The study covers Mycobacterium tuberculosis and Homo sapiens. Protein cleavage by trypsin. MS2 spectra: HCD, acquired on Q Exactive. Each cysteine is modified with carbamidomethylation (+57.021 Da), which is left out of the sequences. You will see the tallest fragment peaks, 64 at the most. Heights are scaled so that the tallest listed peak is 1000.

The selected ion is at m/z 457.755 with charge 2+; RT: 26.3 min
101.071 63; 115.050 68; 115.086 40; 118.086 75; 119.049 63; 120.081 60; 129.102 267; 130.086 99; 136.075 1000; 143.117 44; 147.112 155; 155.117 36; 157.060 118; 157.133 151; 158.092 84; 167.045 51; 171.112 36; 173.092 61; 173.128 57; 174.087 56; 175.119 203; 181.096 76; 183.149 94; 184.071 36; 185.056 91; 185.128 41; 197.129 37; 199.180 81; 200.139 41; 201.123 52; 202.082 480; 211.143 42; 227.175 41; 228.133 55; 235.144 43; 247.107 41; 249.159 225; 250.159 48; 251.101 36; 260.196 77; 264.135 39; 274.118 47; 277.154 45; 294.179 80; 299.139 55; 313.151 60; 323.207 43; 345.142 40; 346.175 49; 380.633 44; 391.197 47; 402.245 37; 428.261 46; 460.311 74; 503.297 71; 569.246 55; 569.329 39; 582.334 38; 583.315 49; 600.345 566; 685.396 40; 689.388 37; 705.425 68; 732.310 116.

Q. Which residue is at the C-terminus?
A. Arginine, i.e. R.

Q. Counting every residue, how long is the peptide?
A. 8 amino acid residues.

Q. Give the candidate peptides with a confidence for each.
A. SNIPTNLR
Probability correct: 0.99

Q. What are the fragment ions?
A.
m/z 600.345: y5
m/z 202.082: b2
m/z 175.119: y1
m/z 185.056: b2-NH3
m/z 158.092: y1-NH3
m/z 503.297: y4
m/z 313.151: int PTN
m/z 174.087: a2
m/z 583.315: y5-NH3
m/z 582.334: y5-H2O
m/z 402.245: y3
m/z 184.071: b2-H2O

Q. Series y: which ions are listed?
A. y1, y3, y4 and y5.

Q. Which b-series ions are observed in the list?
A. b2.

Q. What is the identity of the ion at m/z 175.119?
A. The ion y1 accounts for m/z 175.119: the last residue (R), charge 1+.

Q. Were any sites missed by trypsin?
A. No missed cleavages.